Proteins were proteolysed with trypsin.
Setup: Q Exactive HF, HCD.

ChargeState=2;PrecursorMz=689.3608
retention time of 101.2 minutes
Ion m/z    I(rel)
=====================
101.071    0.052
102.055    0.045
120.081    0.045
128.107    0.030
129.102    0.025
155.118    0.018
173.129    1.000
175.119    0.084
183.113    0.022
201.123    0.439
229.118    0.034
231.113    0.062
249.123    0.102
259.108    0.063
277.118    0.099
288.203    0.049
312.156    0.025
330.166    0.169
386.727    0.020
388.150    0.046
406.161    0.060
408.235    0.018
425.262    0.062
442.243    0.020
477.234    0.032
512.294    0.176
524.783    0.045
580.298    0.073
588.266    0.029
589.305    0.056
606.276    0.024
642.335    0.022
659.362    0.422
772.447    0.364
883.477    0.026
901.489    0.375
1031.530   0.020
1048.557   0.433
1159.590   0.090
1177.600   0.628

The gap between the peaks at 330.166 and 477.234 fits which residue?
The step is 147.068; phenylalanine (F) has residue mass 147.068 and matches it.

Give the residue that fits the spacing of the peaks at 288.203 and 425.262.
The observed gap, 137.059, agrees with the residue mass of histidine (H), 137.059.

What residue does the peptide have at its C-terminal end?
R (arginine).

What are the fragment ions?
[(175.12, "y1+"), (288.20, "y2+"), (425.26, "y3+"), (512.29, "y4+"), (659.36, "y5+"), (772.45, "y6+"), (386.73, "y6++"), (901.49, "y7+"), (1048.56, "y8+"), (524.78, "y8++"), (1177.60, "y9+"), (589.31, "y9++"), (201.12, "b2+"), (330.17, "b3+"), (477.23, "b4+"), (606.28, "b5+"), (408.24, "y3-NH3+"), (642.34, "y5-NH3+"), (883.48, "y7-H2O+"), (442.24, "y7-H2O++"), (1031.53, "y8-NH3+"), (1159.59, "y9-H2O+"), (580.30, "y9-H2O++"), (183.11, "b2-H2O+"), (312.16, "b3-H2O+"), (588.27, "b5-H2O+"), (173.13, "a2+"), (229.12, "internal VE"), (249.12, "internal EF-CO"), (259.11, "internal EF-H2O"), (277.12, "internal EF"), (388.15, "internal EFE-H2O"), (406.16, "internal EFE"), (102.06, "immonium E"), (120.08, "immonium F")]

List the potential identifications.
TVEFEIFSHLR (confidence 99%)

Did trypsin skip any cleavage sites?
It has none.

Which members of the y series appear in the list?
y1, y2, y3, y4, y5, y6, y7, y8 and y9.

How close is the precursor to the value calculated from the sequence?
Theoretical m/z 689.3617; mass error -1.3 ppm.